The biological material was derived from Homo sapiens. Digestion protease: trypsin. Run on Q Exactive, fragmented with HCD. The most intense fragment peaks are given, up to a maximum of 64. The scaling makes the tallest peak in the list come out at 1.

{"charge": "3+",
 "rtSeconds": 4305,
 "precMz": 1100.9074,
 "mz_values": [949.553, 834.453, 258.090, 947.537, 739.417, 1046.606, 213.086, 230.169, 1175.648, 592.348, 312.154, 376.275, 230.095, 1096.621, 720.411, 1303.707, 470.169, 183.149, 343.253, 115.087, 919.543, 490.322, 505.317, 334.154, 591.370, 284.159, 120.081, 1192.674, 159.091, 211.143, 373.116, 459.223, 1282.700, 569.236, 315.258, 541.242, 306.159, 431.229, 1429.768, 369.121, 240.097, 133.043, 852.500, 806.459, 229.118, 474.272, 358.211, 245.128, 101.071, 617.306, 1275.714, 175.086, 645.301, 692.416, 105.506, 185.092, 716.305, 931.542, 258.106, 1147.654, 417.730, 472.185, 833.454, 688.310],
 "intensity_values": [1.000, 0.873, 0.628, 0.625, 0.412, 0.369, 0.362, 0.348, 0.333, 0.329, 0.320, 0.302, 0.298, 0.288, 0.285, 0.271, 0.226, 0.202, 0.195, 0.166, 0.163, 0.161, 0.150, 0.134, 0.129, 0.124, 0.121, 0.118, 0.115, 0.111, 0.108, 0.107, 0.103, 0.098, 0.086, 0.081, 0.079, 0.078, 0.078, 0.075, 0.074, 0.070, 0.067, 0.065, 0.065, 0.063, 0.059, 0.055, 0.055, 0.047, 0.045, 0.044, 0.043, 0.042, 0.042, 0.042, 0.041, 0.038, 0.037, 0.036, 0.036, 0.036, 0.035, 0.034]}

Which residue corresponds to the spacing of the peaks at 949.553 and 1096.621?
The peaks are 147.068 apart, matching phenylalanine (F) with residue mass 147.068.

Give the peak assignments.
y6: 949.553
b5: 834.453
int(PC[+57.0215]): 258.090
b6: 947.537
y4: 739.417
b7: 1046.606
int(PD): 213.086
whole tag: 230.169
b8: 1175.648
y3: 592.348
int(PDV): 312.154
y1: 376.275
int(PC[+57.0215]-CO): 230.095
y7: 1096.621
b4: 720.411
b9: 1303.707
int(PC[+57.0215]PD): 470.169
int(PI-CO): 183.149
b1: 343.253
a6: 919.543
b2: 490.322
y2: 505.317
int(FW): 334.154
b3: 591.370
immonium F: 120.081
immonium W: 159.091
int(PI): 211.143
int(C[+57.0215]PD): 373.116
int(PDVF): 459.223
y8: 1282.700
int(PC[+57.0215]PDV): 569.236
a1: 315.258
int(FW-CO): 306.159
y9: 1429.768
int(EQ-H2O): 240.097
immonium C(cam): 133.043
y5: 852.500
a5: 806.459
int(VE): 229.118
int(FPI): 358.211
int(FP): 245.128
immonium Q: 101.071
a9: 1275.714
int(PDVFW): 645.301
a4: 692.416
int(PD-CO): 185.092
int(PC[+57.0215]PDVF): 716.305
y6-H2O: 931.542
int(EQ): 258.106
a8: 1147.654
int(C[+57.0215]PDV): 472.185

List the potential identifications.
[+229.1629]-IFTENIVEQPC[+57.0215]PDVFWFPIFSEK[+229.1629] [99%]

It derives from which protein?
Procollagen-lysine,2-oxoglutarate 5-dioxygenase 2 (PLOD2, O00469), residues 552 to 574.

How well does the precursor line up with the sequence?
Using the theoretical m/z of 1100.9067, one obtains an error of +0.6 ppm.